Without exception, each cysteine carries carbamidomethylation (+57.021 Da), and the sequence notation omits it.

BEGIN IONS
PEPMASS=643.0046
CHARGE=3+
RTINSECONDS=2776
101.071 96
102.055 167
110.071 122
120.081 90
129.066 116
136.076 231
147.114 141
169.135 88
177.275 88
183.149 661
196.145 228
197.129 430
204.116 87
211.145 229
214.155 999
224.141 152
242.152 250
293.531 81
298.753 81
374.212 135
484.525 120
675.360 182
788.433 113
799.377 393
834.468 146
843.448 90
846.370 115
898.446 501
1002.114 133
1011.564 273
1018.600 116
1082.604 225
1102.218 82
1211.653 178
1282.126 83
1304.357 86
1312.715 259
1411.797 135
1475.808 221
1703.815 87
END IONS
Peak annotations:
ion	m/z
y1	147.114
y6	799.377
y7	898.446
y14²⁺	843.448
b2	242.152
b2-H2O	224.141
b9-H2O	1011.564
a1	101.071
a2	214.155
int PIY	374.212
imm(E)	102.055
imm(Y)	136.076
Rank 1: QLPIYTEAIVEM(ox)YRGK, probability 0.90
Mass error: -0.1 ppm; Cleavages seen: 4 of 15; Protein match: Myosin-14 (MYH14, Q7Z406); Protein positions: 150-165; Taxon: Homo sapiens; Residues the ladder does not order: Q1-L2, P3-I9, E11-G15

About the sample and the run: Organism of origin: Homo sapiens. Protease for the digest: trypsin. Acquired with HCD fragmentation.